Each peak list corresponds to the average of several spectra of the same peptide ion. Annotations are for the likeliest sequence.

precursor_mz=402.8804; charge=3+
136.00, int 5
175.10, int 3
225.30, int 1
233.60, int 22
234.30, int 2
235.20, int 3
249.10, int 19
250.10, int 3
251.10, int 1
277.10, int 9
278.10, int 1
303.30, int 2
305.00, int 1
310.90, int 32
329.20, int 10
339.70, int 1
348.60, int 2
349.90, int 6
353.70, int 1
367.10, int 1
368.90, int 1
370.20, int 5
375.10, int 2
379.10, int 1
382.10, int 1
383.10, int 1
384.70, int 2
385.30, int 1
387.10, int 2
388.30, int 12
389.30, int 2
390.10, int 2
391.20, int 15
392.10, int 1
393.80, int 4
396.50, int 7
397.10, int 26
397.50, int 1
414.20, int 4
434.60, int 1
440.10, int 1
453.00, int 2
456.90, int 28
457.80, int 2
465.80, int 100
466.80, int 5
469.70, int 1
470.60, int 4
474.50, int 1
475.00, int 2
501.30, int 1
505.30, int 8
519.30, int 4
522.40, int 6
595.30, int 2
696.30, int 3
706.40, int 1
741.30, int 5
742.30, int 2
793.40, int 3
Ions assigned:
175.10 → y1 +R
233.60 → y3 2+ +YK
696.30 → y5 +TE
793.40 → y6 +P
465.80 → y7 2+ +H
310.90 → y7 3+
522.40 → y8 2+ +L
277.10 → b2 +YL
414.20 → b3 +H
741.30 → b6 +PTE
388.30 → y6-H2O 2+
456.90 → y7-H2O 2+
249.10 → a2
742.30 → b6 isotope
Putative peptide: YLHPTEYKR, 99%
PTMs: none
Elemental formula: C56H83N15O15
Share of listed intensity explained: 62%
Stretches of unproven order: T5-E6, Y7-K8

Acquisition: The sample is from Escherichia coli. The technique used to fragment the peptides was CID. Expect fragment mass errors of up to 0.5 m/z.